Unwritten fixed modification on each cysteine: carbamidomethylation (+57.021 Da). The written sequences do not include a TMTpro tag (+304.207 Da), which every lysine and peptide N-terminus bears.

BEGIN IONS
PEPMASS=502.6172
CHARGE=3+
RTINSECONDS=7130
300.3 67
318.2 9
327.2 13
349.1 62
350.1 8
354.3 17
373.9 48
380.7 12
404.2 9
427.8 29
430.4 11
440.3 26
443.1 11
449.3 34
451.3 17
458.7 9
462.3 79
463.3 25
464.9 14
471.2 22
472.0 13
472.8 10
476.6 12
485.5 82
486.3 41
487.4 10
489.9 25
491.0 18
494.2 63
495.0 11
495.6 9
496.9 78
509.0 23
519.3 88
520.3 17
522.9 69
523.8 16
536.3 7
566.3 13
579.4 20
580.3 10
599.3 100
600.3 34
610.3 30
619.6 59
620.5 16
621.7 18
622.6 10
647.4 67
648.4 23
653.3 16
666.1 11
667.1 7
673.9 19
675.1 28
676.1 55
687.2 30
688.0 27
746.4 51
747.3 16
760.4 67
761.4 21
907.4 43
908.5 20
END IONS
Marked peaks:
mz,ion
349.1,y3 +SSR
462.3,y4 +L
599.3,y5 +H
300.3,y5²⁺
746.4,y6 +F
373.9,y6²⁺
430.4,y7²⁺ +L
494.2,y8²⁺ +Q
404.2,b1 +V
519.3,b2 +D
647.4,b3 +Q
760.4,b4 +L
907.4,b5 +F
522.9,b6²⁺ +H
579.4,b7²⁺ +L
496.9,parent-H2O³⁺
350.1,y3 M+1
463.3,y4 M+1
520.3,b2 M+1
600.3,y5 M+1
648.4,b3 M+1
747.3,y6 M+1
761.4,b4 M+1
908.5,b5 M+1
Interpretation: VDQLFHLSSR
Estimated confidence: 0.99
Other contenders: n/a
Mods: only the fixed ones
Molecular formula: C61[13C]7H109N17[15N]2O19
Share of listed intensity explained: 56%
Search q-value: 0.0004
Protein: Non-receptor tyrosine-protein kinase TNK1 (TNK1, Q13470)
Neutral mass: 1504.830 Da
Residues the ladder does not order: S8-R10

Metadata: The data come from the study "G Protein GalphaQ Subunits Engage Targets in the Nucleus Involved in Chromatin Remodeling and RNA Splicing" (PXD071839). Organism of origin: Homo sapiens. Experimental condition: strain: HEK293A; material: cells; extract: streptavidin pulldown of biotinylated proteins; multiplexed conditions: Galphaq(Q209L)-TurboID, Galphaq(wild type)-TurboID, TurboID-CaaX control. Protease used: trypsin. The peptide ions were fragmented by CID; the mass spectrometer was Orbitrap Fusion. Fragment m/z values are accurate only to about 0.5.